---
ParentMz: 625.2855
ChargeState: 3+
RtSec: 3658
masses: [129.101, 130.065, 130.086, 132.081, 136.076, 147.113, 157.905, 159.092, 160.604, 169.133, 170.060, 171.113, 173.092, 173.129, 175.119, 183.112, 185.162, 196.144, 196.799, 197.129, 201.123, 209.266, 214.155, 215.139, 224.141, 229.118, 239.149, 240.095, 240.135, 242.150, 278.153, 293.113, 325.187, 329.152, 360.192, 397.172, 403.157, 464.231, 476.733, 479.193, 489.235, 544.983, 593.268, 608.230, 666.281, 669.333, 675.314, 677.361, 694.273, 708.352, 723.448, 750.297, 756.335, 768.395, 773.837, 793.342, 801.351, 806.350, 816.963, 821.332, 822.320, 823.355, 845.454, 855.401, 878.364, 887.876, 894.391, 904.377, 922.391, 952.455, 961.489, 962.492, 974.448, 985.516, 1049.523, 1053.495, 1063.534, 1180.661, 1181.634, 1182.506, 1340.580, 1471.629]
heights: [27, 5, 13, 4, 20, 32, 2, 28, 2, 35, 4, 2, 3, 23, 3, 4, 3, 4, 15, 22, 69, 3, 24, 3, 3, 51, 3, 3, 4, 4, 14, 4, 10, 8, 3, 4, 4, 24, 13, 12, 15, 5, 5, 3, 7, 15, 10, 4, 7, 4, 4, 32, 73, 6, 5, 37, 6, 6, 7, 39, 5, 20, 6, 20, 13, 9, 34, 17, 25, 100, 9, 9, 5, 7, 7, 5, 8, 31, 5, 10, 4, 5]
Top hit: VEVNGDNATPVYEWMK with a sodium ion in place of a proton (+21.982 Da) (unlocalised)
Assignment confidence: good
Runners-up: -
Source protein: Glutathione peroxidase (SMACR_06594, A0A8S8ZXK0); Residues: 159-174; Organism: Sordaria macrospora
Peak assignments: 147.113 is y_1, 278.153 is y_2, 464.231 is y_3, 593.268 is y_4, 756.335 is y_5, 855.401 is y_6, 952.455 is y_7, 476.733 is y_7^2, 1053.495 is y_8, 773.837 is y_13^2, 823.355 is y_14^2, 887.876 is y_15^2, 229.118 is b_2, 750.297 is b_7, 821.332 is b_8, 922.391 is b_9, 129.101 is y_1-H2O, 130.086 is y_1-NH3, 904.377 is b_9-H2O, 201.123 is a_2, 793.342 is a_8, 894.391 is a_9, 169.133 is int(PV-CO), 173.092 is int(AT), 197.129 is int(PV), 293.113 is int(YE), 360.192 is int(PVY), 479.193 is int(YEW), 489.235 is int(PVYE), 675.314 is int(PVYEW), 806.350 is int(PVYEWM), 136.076 is imm. Y, 159.092 is imm. W

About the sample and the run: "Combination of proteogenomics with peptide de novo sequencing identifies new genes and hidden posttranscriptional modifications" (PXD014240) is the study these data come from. Sample origin: Sordaria macrospora. Recorded for this sample: strain: R19027 (wild type); genotype: wild type; genome: PRJNA391581; material: mycelium; time: 7 days; medium: BMM liquid medium; method: trypsin digestion, pH 8. The digesting enzyme was trypsin.